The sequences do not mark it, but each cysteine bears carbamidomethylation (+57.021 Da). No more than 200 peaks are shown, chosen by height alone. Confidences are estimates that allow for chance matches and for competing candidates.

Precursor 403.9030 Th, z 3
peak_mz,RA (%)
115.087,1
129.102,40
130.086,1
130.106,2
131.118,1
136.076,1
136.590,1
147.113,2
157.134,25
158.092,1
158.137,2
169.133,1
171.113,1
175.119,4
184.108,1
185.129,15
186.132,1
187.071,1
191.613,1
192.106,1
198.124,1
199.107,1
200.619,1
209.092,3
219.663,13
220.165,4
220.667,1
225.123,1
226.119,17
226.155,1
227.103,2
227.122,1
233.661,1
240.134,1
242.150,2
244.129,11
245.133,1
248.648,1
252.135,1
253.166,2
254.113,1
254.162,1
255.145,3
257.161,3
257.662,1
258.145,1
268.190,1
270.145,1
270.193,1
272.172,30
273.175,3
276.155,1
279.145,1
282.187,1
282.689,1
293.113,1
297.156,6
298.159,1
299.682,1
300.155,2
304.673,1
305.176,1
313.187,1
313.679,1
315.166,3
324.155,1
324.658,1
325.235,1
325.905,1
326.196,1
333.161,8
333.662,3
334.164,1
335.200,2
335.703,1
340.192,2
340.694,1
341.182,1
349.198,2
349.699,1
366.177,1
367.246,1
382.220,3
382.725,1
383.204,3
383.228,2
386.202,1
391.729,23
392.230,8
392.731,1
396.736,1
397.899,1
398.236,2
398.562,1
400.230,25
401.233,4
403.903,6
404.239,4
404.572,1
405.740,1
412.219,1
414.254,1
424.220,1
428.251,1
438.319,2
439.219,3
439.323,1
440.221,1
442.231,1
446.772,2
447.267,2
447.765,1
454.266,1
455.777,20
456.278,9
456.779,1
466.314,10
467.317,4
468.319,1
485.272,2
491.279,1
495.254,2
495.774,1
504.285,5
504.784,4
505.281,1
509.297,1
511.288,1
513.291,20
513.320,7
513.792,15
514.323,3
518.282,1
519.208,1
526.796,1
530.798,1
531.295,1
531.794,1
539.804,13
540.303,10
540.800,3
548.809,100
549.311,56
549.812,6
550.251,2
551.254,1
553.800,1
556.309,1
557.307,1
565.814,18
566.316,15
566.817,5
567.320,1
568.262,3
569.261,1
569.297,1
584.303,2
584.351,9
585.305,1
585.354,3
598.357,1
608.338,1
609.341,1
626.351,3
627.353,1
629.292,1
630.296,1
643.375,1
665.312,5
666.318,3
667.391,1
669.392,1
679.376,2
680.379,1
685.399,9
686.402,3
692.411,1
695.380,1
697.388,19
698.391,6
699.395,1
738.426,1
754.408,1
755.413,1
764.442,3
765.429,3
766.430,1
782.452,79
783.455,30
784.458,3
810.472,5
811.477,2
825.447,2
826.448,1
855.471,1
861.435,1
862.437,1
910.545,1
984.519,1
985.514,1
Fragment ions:
y1 +R: 175.119
y2 +P: 272.172
y2++: 136.590
y3 +Q: 400.230
y3++: 200.619
y4 +L: 513.320
y4++: 257.161
y5 +A: 584.351
y6 +T: 685.399
y7 +P: 782.452
y7++: 391.729
y8 +K: 910.545
y8++: 455.777
y9++ +D: 513.291
y10++ +A: 548.809
b2 +LA: 185.129
b3 +D: 300.155
b4 +K: 428.251
b6 +PT: 626.351
b6++: 313.679
b7 +A: 697.388
b7++: 349.198
b8 +L: 810.472
b8++: 405.740
y1-NH3: 158.092
y2-H2O: 254.162
y2-NH3: 255.145
y3-H2O: 382.220
y3-NH3: 383.204
y3-NH3++: 192.106
y4-NH3++: 248.648
y6-H2O: 667.391
y7-H2O: 764.442
y7-NH3: 765.429
y8-H2O++: 446.772
y8-NH3++: 447.267
y9-H2O++: 504.285
y10-H2O++: 539.804
b6-H2O: 608.338
b6-H2O++: 304.673
b7-H2O: 679.376
b7-H2O++: 340.192
b8-H2O++: 396.736
a2: 157.134
a6: 598.357
a7: 669.392
precursor-H2O+++: 397.899
precursor+++: 403.903
internal PT-CO: 171.113
internal AD: 187.071
internal QP-CO: 198.124
internal PT: 199.107
internal QP: 226.119
internal KP: 226.155
internal LQ: 242.150
internal DK: 244.129
internal PTA-H2O: 252.135
internal PTA: 270.145
internal ALQ: 313.187
internal ADK: 315.166
internal DKP: 341.182
internal PTAL: 383.228
internal ADKP: 412.219
internal DKPT: 442.231
internal PTALQ: 511.288
a2 M+1: 158.137
b2 M+1: 186.132
internal QP M+1: 227.122
internal DK M+1: 245.133
y4++ M+1: 257.662
y2 M+1: 273.175
b6-H2O++ M+1: 305.176
b7-H2O++ M+1: 340.694
b7++ M+1: 349.699
y7++ M+1: 392.230
y7++ M+2: 392.731
precursor-H2O+++ M+1: 398.236
y3 M+1: 401.233
precursor+++ M+1: 404.239
precursor+++ M+2: 404.572
y8-NH3++ M+1: 447.765
y8++ M+1: 456.278
y8++ M+2: 456.779
y9-H2O++ M+1: 504.784
y9-H2O++ M+2: 505.281
y9++ M+1: 513.792
y4 M+1: 514.323
y10-H2O++ M+1: 540.303
y10-H2O++ M+2: 540.800
y10++ M+1: 549.311
y10++ M+2: 549.812
y5 M+1: 585.354
b6-H2O M+1: 609.341
b6 M+1: 627.353
b7-H2O M+1: 680.379
y6 M+1: 686.402
b7 M+1: 698.391
b7 M+2: 699.395
y7-NH3 M+1: 766.430
y7 M+1: 783.455
y7 M+2: 784.458
b8 M+1: 811.477
Sequences that fit:
#1 LADKPTALQPR: high
Modifications: none; Molecular formula: C53H92N16O16; Calculated mass: 1208.6877 Da; Precursor mass error: -0.5 ppm; Backbone bonds with an ion: 10 of 10; Observed mass: 1208.687 Da

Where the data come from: The sample: run type: standard. Fragmentation type: HCD. Source: synthetic peptides.